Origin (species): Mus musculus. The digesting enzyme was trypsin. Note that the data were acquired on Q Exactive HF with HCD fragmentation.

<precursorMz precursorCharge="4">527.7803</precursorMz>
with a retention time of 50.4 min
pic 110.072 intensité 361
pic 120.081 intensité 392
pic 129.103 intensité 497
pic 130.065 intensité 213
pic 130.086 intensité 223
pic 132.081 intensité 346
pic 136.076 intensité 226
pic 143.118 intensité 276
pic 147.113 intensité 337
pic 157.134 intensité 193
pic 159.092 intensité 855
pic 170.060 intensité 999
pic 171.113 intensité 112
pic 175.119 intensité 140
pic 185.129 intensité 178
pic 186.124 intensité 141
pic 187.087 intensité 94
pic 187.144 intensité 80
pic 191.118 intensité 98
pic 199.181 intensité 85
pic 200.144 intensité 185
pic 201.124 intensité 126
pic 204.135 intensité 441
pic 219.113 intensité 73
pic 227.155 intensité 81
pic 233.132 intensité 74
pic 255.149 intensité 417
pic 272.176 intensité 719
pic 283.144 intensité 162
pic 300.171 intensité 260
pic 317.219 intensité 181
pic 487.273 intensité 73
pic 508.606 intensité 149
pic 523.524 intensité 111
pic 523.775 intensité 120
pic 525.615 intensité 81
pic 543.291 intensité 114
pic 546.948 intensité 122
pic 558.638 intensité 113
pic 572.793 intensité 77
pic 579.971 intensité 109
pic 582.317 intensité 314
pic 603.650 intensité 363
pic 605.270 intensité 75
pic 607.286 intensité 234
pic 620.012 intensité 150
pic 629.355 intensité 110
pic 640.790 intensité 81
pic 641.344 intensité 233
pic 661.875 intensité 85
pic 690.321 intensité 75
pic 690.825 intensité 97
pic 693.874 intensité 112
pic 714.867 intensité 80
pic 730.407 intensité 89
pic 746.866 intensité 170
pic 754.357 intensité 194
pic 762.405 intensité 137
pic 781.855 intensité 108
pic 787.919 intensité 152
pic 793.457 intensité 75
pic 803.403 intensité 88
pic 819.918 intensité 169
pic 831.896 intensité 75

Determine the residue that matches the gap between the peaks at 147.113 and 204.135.
The step is 57.022; glycine (G) has residue mass 57.021 and matches it.

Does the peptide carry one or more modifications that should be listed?
Yep: oxidation on M13.

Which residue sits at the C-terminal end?
That is lysine (K).

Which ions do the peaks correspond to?
147.113 is y1, 204.135 is y2, 317.219 is y3, 629.355 is y11++, 693.874 is y12++, 762.405 is y13++, 508.606 is y13+++, 819.918 is y14++, 546.948 is y14+++, 579.971 is y15+++, 603.650 is y16+++, 641.344 is y17+++, 300.171 is b2, 129.103 is y1-H2O, 130.086 is y1-NH3, 186.124 is y2-H2O, 661.875 is y12-CH4SO++, 730.407 is y13-CH4SO++, 787.919 is y14-CH4SO++, 781.855 is b13-NH3++, 272.176 is a2, 523.524 is precursor-NH3++++, 110.072 is imm H, 159.092 is imm W, 523.775 is precursor-NH3++++ isotope

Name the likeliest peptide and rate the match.
1. WLAVDHENVRPDM(+15.99)VLLGK (confidence 0.99)

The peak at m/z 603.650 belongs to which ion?
The signal at m/z 603.650 corresponds to y16+++, namely the last 16 residues (AVDHENVRPDMVLLGK), charge 3+.

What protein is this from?
Ornithine aminotransferase, mitochondrial (Oat, P29758), residues 275 to 292.

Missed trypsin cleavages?
No.